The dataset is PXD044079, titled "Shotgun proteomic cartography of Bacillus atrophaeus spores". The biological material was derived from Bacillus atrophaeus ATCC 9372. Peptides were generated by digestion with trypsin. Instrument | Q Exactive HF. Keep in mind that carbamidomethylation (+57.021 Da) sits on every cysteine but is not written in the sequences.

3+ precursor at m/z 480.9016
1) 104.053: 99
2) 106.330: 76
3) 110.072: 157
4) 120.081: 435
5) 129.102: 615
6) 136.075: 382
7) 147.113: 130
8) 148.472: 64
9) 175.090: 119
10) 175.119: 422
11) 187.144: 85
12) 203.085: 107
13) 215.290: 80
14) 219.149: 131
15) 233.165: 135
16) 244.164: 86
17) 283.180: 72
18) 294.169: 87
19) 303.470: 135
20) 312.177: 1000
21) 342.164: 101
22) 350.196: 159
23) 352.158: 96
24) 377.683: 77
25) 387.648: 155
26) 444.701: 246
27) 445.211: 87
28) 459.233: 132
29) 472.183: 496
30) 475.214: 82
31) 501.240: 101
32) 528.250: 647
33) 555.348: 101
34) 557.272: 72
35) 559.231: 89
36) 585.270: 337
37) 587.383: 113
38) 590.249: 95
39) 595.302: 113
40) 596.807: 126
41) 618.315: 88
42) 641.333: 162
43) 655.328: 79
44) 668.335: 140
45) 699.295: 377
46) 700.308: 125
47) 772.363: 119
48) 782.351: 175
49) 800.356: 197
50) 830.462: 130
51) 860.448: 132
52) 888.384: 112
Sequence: M(+15.99)NE(-18.01)VLNTLTDHR
Assignment confidence: high, 85%
Alternatives: something unlisted (very low, 15%)
PTMs: oxidation on M1 and dehydration on E3; Elemental formula: C59H97N19O21S; Calculated monoisotopic mass: 1439.6827 Da; Error: +0.2 ppm; Share of listed intensity explained: 40%; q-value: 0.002; Source protein: NADPH-FMN oxidoreductase (Nitroreductase) (BATR1942_20640, A0ABM5M4F0); Residues: 1-12
Peak labels: y1 (175.119) | y2 (312.177) | y4 (528.250) | y5 (641.333) | b4 (472.183) | b5 (585.270) | b7 (800.356) | b7-H2O (782.351) | a5 (557.272) | a7 (772.363) | M immonium (104.053) | H immonium (110.072)